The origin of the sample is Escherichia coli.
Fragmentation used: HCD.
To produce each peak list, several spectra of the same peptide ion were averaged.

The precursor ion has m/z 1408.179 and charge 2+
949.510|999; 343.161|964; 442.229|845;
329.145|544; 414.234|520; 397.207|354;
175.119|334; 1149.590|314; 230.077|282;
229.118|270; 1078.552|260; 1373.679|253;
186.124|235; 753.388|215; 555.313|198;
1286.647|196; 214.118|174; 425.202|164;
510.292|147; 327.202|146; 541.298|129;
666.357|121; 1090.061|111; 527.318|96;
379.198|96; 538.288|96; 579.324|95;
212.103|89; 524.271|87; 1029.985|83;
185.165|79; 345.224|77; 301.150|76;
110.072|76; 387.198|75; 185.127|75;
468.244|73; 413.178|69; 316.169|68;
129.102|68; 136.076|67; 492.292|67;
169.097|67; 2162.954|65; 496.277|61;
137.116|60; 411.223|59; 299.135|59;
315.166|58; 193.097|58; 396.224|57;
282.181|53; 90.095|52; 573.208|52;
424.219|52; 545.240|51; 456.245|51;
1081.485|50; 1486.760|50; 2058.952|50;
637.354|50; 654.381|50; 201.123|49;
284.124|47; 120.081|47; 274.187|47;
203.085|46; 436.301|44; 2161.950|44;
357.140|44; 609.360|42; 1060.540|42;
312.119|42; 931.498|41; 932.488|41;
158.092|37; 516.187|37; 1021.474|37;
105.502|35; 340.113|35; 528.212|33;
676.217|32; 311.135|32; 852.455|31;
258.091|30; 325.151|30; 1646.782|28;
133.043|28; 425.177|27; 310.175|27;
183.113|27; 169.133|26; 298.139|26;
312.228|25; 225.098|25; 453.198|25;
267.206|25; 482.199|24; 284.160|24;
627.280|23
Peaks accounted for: 175.119: y1 +R, 274.187: y2 +V, 345.224: y3 +A, 492.292: y4 +F, 579.324: y5 +S, 666.357: y6 +S, 753.388: y7 +S, 852.455: y8 +V, 949.510: y9 +P, 1078.552: y10 +E, 1149.590: y11 +A, 1286.647: y12 +H, 1373.679: y13 +S, 1486.760: y14 +I, 1646.782: y15 +C(+57.02), 2058.952: y19, 1029.985: y19²⁺, 1081.485: y20²⁺ +C, 229.118: b2 +ID, 343.161: b3 +N, 442.229: b4 +V, 555.313: b5 +L, 654.381: b6 +V, 158.092: y1-NH3, 931.498: y9-H2O, 932.488: y9-NH3, 1060.540: y10-H2O, 1021.474: y19-NH3²⁺, 325.151: b3-H2O, 424.219: b4-H2O, 425.202: b4-NH3, 538.288: b5-NH3, 637.354: b6-NH3, 201.123: a2, 315.166: a3, 414.234: a4, 527.318: a5, 186.124: internal-NV-CO, 203.085: internal-VC, 212.103: internal-PN, 214.118: internal-NV, 225.098: internal-SH, 230.077: internal-DN, 284.160: internal-PVS, 298.139: internal-AEP, 299.135: internal-PNS, 312.228: internal-VLV, 316.169: internal-LVC, 327.202: internal-NVL, 329.145: internal-DNV, 397.207: internal-AEPV, 413.178: internal-PNSN, 425.177: internal-SHAE, 573.208: internal-PNSNC(+57.02), 110.072: immonium H, 120.081: immonium F, 133.043: immonium C(cam)
Potential peptides:
1. IDNVLVCPNSNC(+57.02)ISHAEPVSSSFAVR | confident
PTMs: carbamidomethylation on C12
Calculated mass: 2814.3429 Da
Intensity explained: 80%
Bonds covered: 21 of 25
Stretches of unproven order: I1-D2, P8-N11